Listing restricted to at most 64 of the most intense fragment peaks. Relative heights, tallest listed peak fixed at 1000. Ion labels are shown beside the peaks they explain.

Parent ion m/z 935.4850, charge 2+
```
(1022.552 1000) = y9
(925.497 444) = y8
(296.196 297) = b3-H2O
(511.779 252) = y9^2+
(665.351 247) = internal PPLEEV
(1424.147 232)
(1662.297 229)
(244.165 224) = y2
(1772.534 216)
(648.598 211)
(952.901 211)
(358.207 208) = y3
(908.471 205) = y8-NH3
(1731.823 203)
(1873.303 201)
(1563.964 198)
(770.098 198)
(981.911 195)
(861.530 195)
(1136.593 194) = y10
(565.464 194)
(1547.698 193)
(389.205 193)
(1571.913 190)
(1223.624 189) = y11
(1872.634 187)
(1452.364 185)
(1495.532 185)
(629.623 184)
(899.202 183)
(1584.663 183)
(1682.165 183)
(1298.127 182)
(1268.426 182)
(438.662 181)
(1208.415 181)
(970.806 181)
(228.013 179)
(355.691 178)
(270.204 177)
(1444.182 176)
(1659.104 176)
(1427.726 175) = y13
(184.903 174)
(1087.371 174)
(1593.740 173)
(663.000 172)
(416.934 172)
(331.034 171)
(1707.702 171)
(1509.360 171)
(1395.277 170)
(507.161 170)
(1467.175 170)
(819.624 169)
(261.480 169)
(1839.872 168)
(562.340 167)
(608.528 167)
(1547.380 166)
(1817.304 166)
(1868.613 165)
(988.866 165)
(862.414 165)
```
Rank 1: LTVEGFSNPPLEEVNPK
Reliability: high
Modified residues: none
Elemental formula: C84H132N20O28
Precursor mass error: +1.8 ppm
Protein match: tRNA-binding domain-containing protein (CHLRE_03g145967v5, A0A2K3DVD7)
Precursor neutral mass: 1868.955 Da
Residues whose order the peaks leave open: L1-E4, G5-F6, P10-V14, P16-K17

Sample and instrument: Derived from Chlamydomonas reinhardtii. Recorded for this sample: material: soluble secretome of mating gametes; extract: SDS-PAGE gel slice, tryptic digest. Peptides were produced with trypsin as the protease. Instrument: Orbitrap Fusion.